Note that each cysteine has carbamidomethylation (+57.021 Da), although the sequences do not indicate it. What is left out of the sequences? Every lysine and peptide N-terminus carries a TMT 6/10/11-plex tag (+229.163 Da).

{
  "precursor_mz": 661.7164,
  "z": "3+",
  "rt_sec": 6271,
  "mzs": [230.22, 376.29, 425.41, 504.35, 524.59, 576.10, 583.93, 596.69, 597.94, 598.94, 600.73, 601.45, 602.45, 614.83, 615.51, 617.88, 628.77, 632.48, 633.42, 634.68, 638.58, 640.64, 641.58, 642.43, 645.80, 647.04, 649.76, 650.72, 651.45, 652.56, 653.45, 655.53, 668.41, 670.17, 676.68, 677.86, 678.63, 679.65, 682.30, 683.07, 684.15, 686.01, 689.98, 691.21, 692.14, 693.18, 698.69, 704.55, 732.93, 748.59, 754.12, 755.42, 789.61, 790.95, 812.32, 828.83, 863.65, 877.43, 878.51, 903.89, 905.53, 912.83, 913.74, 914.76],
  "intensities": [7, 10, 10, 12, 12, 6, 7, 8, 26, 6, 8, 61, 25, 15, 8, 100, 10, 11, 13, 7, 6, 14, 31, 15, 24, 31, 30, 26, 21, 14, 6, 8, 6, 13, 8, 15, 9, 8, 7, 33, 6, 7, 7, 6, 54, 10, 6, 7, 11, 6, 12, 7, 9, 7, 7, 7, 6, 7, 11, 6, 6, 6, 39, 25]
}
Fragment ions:
y_1 +K 376.29
y_3 +GA 504.35
y_4 +P 601.45
y_6 +ST 789.61
y_10++ 633.42
b_3++ +MKM 425.41
b_5++ +PT 524.59
b_6++ +F 597.94
b_7++ +S 641.58
b_8++ +T 692.14
b_7-H2O++ 632.48
b_8-H2O++ 683.07
y_4 M+1 602.45
Match: MKMPTFSTPGAK (confidence 99%)
PTMs: only the fixed ones; Formula: C81[13C]12H154N17[15N]3O22S2; Calculated mass: 1982.1302 Da; Precursor error: -1.4 ppm; Intensity explained: 32%; Source protein: Neuroblast differentiation-associated protein AHNAK (AHNAK, Q09666); Protein positions: 631-642; Taxon: Homo sapiens; Precursor neutral mass: 1982.127 Da

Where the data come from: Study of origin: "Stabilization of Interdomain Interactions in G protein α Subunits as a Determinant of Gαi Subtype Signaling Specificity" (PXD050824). The sample comes from Homo sapiens. Proteins were cut into peptides with trypsin. For these measurements the instrument was Orbitrap Fusion and fragmentation was done by CID. Expect fragment mass errors of up to 0.5 m/z.